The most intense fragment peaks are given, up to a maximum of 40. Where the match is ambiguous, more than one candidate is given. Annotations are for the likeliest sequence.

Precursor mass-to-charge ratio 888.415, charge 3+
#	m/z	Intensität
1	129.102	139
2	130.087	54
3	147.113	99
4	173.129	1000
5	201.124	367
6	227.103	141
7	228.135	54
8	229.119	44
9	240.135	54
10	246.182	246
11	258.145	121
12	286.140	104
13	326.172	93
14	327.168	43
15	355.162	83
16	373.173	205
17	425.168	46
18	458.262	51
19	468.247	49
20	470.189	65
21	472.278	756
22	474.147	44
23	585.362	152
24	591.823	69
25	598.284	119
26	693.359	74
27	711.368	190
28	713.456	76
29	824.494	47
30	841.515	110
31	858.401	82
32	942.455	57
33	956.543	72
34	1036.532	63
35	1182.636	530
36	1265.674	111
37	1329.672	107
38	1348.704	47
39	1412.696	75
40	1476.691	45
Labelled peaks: 147.113 (y1 +K), 246.182 (y2 +V), 472.278 (y4 +PE), 585.362 (y5 +L), 713.456 (y6 +K), 841.515 (y7 +Q), 956.543 (y8 +D), 1182.636 (y10 +PE), 591.823 (y10++), 1329.672 (y11 +M[Oxidation]), 201.124 (b2 +SL), 258.145 (b3 +G), 373.173 (b4 +D), 129.102 (y1-H2O), 130.087 (y1-NH3), 824.494 (y7-NH3), 1265.674 (y11-CH4SO), 1412.696 (y12-CH4SO), 240.135 (b3-H2O), 355.162 (b4-H2O), 468.247 (b5-H2O), 173.129 (a2), 227.103 (int PE), 228.135 (int LN), 229.119 (int DL), 286.140 (int LGD), 326.172 (int PEV), 470.189 (int PEDQ), 474.147 (int NN[Deamidated]DE), 598.284 (int PEDQK), 711.368 (int PEDQKL)
Candidates:
* SLGDLNN[Deamidated]DENLM[Oxidation]M[Oxidation]PEDQKLPEVK at M+1 (0.45)
* SLGDLNNDEN[Deamidated]LM[Oxidation]M[Oxidation]PEDQKLPEVK at M+1 (0.45)
Measured neutral mass: 2662.223 Da (M+1 peak)

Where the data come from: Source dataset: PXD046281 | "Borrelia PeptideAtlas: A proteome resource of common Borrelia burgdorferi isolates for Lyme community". The biological material was derived from Borreliella burgdorferi. The sample: run type: fraction series; strain: B31-5A4; extract: total proteome, high pH reversed-phase fractionation; fraction: fraction 10.